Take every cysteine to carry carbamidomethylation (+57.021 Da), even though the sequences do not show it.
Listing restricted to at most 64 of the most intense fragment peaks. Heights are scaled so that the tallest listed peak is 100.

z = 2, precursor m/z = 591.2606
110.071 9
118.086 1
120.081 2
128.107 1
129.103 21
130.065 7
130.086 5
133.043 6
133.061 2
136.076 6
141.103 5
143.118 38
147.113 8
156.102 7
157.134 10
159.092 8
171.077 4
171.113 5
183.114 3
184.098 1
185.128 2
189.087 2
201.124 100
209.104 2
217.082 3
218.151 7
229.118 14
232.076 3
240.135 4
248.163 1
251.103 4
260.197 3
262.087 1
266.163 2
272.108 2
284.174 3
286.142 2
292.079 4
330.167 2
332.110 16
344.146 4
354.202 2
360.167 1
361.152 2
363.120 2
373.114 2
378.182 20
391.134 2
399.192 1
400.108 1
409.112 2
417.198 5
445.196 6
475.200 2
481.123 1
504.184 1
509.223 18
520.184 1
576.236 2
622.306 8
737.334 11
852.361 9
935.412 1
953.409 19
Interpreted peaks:
mz,ion
147.113,y1 +K
218.151,y2 +A
378.182,y3 +C
509.223,y4 +M
622.306,y5 +I
737.334,y6 +D
852.361,y7 +D
953.409,y8 +T
229.118,b2 +DI
330.167,b3 +T
445.196,b4 +D
129.103,y1-H2O
130.086,y1-NH3
361.152,y3-NH3
360.167,y6-H2O 2+
201.124,a2
417.198,a4
189.087,int(TD-CO)
217.082,int(TD)
232.076,int(CA)
292.079,int(MC)
332.110,int(TDD)
344.146,int(DDI)
133.043,imm. C(cam)
Top candidate: DITDDIMCAK, probability 99%
Chemical formula: C47H80N12O19S2
Backbone bonds with an ion: 8 of 9
Neutral mass: 1180.507 Da
Residues the ladder does not order: D1-I2

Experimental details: The sample was sourced from Homo sapiens. Fragmentation method: HCD.